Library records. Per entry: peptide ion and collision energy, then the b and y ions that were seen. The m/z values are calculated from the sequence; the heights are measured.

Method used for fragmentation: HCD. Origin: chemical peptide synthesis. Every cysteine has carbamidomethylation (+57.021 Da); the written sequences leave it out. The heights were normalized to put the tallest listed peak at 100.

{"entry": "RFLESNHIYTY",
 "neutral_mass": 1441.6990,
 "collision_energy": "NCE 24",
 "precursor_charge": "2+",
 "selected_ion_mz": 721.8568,
 "peakList": [[182.08, 4, "y1"], [283.13, 12, "y2"], [304.18, 1, "b2"], [417.26, 2, "b3"], [442.72, 51, "b7++"], [446.19, 18, "y3"], [499.26, 72, "b8++"], [546.30, 4, "b4"], [559.28, 2, "y4"], [580.80, 100, "b9++"], [631.32, 62, "b10++"], [696.34, 2, "y5"], [747.38, 7, "b6"], [884.44, 21, "b7"], [997.52, 40, "b8"], [1160.58, 5, "b9"]]}

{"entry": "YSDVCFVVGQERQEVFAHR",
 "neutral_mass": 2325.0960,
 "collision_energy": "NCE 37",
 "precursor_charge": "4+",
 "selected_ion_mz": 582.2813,
 "peakList": [[175.12, 30, "y1"], [251.10, 5, "b2"], [312.18, 6, "y2"], [366.13, 14, "b3"], [383.21, 9, "y3"], [465.20, 7, "b4"], [521.78, 9, "y8++"], [530.28, 16, "y4"], [586.30, 6, "y9++"], [625.23, 8, "b5"], [629.35, 9, "y5"], [650.33, 9, "y10++"], [678.84, 90, "y11++"], [728.38, 100, "y12++"], [758.39, 5, "y6"], [772.30, 8, "b6"], [777.91, 31, "y13++"], [851.44, 16, "y14++"], [871.37, 2, "b7"], [886.45, 8, "y7"], [931.46, 11, "y15++"], [980.99, 2, "y16++"]]}

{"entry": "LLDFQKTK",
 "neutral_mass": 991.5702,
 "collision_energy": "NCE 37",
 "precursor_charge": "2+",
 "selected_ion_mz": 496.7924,
 "peakList": [[147.11, 16, "y1"], [227.18, 26, "b2"], [248.16, 22, "y2"], [326.19, 6, "y5++"], [342.20, 15, "b3"], [376.26, 43, "y3"], [383.71, 7, "y6++"], [440.25, 11, "y7++"], [504.31, 16, "y4"], [651.38, 46, "y5"], [766.41, 100, "y6"], [879.49, 30, "y7"]]}